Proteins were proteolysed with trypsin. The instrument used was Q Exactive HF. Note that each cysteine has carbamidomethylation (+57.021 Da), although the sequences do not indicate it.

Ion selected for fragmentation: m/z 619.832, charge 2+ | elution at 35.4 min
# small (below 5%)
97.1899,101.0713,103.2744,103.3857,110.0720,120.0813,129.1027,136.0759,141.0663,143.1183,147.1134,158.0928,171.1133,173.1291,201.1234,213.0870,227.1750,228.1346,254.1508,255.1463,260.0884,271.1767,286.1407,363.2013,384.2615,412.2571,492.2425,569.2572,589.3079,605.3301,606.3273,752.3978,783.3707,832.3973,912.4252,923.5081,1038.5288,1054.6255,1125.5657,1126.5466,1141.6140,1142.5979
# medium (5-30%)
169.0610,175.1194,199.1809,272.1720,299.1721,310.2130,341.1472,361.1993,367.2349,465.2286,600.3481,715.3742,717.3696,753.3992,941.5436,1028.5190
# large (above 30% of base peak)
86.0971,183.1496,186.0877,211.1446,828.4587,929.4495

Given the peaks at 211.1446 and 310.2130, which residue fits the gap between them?
Spacing 99.0684 -> valine (V), residue mass 99.0684.

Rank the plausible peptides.
1. PLVPDQVEWR (prob. 0.99)

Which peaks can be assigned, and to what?
86.0971 imm. L/I, 101.0713 imm. Q, 158.0928 y1-NH3, 175.1194 y1, 183.1496 a2, 211.1446 b2, 213.0870 PD internal, 228.1346 QV internal, 310.2130 b3, 341.1472 PDQ internal, 361.1993 y2, 465.2286 y7++, 569.2572 PDQVE internal, 589.3079 y4, 717.3696 y5, 832.3973 y6, 912.4252 y7-NH3, 929.4495 y7, 1028.5190 y8

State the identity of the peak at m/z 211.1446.
Ion b2 is the peak at m/z 211.1446: the first 2 residues (PL), charge 1+.